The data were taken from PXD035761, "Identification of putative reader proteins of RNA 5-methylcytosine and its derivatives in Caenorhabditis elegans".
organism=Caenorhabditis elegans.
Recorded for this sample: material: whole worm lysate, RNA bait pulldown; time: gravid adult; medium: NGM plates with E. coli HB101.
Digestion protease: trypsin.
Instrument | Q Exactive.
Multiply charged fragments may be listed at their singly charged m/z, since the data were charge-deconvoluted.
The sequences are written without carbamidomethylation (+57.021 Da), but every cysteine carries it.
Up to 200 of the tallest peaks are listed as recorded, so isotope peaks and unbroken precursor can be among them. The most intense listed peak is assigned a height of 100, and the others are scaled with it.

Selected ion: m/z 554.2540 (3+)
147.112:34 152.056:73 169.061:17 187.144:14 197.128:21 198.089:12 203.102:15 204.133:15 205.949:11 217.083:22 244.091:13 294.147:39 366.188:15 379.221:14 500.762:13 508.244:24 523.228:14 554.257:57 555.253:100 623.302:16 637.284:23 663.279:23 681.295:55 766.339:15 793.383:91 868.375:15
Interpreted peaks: 147.112 (y1), 294.147 (y2), 508.244 (y4), 637.284 (y5), 244.091 (b3), 523.228 (b6), 681.295 (b8), 169.061 (b2-H2O), 663.279 (b8-H2O), 554.257 (p 3+)
Best hit: [Acetyl]-SGGAAHSALTEEDVM[Oxidation]K
Conf.: 99%
Other possibilities: none in contention
Molecular formula: C67H109N19O28S | Calculated mass: 1659.7410 Da | Matched intensity: 39% | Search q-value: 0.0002 | Neutral mass: 1659.740 Da | Residues whose order the peaks leave open: S1-G3, A4-H6, S7-A8, L9-E11, D13-V14